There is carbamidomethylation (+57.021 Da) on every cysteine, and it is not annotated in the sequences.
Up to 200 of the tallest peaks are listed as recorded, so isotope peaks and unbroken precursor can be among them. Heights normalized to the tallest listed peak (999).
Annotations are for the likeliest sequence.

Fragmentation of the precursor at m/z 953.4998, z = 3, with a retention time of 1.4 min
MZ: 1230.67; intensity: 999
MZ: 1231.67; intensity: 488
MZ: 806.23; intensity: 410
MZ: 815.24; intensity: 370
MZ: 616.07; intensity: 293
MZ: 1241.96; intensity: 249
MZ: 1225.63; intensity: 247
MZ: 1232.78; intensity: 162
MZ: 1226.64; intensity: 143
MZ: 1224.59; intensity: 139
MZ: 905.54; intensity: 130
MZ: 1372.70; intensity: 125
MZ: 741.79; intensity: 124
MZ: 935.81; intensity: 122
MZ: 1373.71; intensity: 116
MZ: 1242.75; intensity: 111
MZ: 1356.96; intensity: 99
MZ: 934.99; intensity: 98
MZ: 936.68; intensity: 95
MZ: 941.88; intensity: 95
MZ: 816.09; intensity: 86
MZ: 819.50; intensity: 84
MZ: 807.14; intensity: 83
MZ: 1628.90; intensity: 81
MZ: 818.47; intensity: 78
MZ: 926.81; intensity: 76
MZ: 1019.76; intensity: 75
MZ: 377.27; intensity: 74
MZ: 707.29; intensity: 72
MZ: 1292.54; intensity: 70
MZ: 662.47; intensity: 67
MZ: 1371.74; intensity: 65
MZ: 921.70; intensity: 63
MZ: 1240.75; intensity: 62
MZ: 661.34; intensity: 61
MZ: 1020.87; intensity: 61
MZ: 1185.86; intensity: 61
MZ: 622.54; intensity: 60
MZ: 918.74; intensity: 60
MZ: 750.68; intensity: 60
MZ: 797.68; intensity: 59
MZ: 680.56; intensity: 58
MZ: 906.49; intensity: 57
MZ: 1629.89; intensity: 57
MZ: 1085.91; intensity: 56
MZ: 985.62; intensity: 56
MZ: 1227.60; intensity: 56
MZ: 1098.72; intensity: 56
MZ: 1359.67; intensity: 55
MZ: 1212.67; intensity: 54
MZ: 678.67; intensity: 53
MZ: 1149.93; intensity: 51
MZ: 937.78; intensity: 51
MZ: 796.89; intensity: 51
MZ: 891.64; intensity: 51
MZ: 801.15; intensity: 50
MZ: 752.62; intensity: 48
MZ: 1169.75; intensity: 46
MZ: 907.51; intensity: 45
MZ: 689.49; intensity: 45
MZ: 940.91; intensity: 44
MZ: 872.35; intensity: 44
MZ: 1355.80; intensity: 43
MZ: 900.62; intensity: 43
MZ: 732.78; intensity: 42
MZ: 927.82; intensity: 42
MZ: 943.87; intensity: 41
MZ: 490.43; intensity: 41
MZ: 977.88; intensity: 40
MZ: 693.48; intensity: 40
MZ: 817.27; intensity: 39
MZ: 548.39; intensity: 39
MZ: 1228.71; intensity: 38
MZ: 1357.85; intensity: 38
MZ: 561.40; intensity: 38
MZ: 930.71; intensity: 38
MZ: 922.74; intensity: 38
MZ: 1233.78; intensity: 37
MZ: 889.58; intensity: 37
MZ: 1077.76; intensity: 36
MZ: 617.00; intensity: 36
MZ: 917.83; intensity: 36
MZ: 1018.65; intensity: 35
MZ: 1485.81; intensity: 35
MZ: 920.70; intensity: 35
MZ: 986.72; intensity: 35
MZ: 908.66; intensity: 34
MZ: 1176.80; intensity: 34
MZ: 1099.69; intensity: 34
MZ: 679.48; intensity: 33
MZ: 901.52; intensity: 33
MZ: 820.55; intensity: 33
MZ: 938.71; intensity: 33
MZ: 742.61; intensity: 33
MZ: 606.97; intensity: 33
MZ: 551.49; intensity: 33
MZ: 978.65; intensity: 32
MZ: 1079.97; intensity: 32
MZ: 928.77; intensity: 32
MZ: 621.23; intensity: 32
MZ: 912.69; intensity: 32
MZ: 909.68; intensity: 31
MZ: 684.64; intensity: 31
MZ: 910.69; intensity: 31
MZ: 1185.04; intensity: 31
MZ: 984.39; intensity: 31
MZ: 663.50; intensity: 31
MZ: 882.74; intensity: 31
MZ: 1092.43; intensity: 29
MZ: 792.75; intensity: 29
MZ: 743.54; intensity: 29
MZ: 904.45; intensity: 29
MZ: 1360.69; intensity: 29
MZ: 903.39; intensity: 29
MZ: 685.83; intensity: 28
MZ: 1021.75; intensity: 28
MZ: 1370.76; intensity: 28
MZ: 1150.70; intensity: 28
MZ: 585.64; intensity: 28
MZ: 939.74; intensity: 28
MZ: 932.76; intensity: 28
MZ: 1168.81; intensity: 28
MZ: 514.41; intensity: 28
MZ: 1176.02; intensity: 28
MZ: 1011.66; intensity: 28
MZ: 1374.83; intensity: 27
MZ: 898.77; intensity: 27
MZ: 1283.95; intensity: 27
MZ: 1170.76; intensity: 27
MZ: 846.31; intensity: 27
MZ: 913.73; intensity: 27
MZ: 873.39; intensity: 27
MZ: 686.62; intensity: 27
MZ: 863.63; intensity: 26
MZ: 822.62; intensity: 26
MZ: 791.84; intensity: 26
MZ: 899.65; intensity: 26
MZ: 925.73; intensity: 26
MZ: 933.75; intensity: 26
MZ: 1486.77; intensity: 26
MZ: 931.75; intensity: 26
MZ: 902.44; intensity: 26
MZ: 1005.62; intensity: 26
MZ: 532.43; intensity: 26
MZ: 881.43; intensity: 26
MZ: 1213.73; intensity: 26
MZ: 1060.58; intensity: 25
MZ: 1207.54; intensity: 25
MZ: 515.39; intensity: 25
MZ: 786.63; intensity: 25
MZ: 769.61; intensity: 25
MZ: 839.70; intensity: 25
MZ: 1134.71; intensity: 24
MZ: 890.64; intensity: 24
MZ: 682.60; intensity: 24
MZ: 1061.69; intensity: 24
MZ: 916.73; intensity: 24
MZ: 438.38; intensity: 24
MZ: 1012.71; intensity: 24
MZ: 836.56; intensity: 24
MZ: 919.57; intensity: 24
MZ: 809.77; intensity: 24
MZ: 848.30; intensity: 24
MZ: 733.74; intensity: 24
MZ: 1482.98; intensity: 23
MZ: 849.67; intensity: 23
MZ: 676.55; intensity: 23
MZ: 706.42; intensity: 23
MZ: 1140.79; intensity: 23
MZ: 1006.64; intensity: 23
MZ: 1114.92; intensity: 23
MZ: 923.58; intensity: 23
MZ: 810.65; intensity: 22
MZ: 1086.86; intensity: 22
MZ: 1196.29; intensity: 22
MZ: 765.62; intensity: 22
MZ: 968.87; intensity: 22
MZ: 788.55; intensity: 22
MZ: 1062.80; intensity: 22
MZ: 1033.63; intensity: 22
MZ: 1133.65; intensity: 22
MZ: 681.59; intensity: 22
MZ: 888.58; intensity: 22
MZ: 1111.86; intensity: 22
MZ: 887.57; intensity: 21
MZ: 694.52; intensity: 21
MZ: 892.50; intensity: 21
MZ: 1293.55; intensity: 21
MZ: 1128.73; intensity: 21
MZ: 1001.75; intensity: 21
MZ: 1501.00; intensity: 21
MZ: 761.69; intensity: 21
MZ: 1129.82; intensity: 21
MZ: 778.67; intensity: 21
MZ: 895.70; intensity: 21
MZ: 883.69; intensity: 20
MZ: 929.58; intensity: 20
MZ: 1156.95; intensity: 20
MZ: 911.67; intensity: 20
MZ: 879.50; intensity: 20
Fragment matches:
y3 +TEK: 377.27
y5 +AL: 561.40
y6 +Q: 689.49
y7 +E: 818.47
y8 +S: 905.54
y9 +L: 1018.65
y10 +D: 1133.65
y11 +P: 1230.67
y11++: 616.07
y12 +E: 1359.67
b5: 548.39
b10: 1098.72
b11 +A: 1169.75
b12 +A: 1240.75
b13 +D: 1355.80
b16 +GSE: 1628.90
b16++: 815.24
b24++: 1241.96
b26++ +TE: 1356.96
b16-H2O++: 806.23
y8 iso1: 906.49
b10 iso1: 1099.69
b11 iso1: 1170.76
y11 iso1: 1231.67
y12 iso1: 1360.69
b16 iso1: 1629.89
Putative peptide: YGLTIKPVILAADGSEPDLSEQALTEK
Certainty: firm, 99%
Other possibilities: nothing close
Modified residues: none
Molecular formula: C127H208N30O44
Theoretical neutral mass: 2857.4961 Da
Explained intensity: 35%
Bond coverage: 15 of 26
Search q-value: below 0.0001
Order not fixed by the main ion series: Y1-I5, K6-L10, G14-S15, A23-L24, T25-E26

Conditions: The proteins underwent trypsin digestion. Run on LTQ Orbitrap Velos. Fragments were measured at unit resolution, so match them within 0.5 m/z.